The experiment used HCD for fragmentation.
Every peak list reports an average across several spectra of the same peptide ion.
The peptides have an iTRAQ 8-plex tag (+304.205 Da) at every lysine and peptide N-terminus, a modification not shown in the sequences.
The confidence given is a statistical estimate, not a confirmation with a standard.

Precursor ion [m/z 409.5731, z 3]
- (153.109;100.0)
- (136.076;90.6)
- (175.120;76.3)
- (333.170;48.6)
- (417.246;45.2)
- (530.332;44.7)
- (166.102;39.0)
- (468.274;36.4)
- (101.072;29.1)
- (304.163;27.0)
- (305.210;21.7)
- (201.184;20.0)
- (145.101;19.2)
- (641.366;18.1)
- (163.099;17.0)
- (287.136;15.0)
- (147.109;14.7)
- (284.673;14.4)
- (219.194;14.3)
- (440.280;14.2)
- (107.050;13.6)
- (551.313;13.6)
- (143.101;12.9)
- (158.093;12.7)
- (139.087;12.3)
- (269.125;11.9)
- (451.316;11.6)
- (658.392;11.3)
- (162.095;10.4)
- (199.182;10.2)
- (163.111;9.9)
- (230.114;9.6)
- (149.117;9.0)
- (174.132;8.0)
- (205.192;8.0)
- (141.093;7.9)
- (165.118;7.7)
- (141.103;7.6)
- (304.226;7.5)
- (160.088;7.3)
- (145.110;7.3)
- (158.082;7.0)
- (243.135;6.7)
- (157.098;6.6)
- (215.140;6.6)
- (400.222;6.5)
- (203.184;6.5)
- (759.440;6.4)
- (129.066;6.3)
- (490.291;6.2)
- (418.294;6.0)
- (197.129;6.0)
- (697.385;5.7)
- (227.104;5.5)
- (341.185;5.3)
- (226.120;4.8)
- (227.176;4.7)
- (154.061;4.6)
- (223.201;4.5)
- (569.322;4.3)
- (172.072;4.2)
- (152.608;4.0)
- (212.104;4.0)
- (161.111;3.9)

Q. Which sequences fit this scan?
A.
1. YTQLIER - very strong

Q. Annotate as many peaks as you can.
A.
101.072: Imm-Q
136.076: Imm-Y
158.093: y1-NH3
175.120: y1
199.182: LI-CO internal
212.104: TQ-H2O internal
215.140: IE-CO internal
227.176: LI internal
230.114: TQ internal
243.135: IE internal
287.136: y2-NH3
304.163: y2
305.210: tag ion
400.222: y3-NH3
417.246: y3
440.280: a1
468.274: b1
530.332: y4
551.313: b2-H2O
569.322: b2
641.366: y5-NH3
658.392: y5
697.385: b3
759.440: y6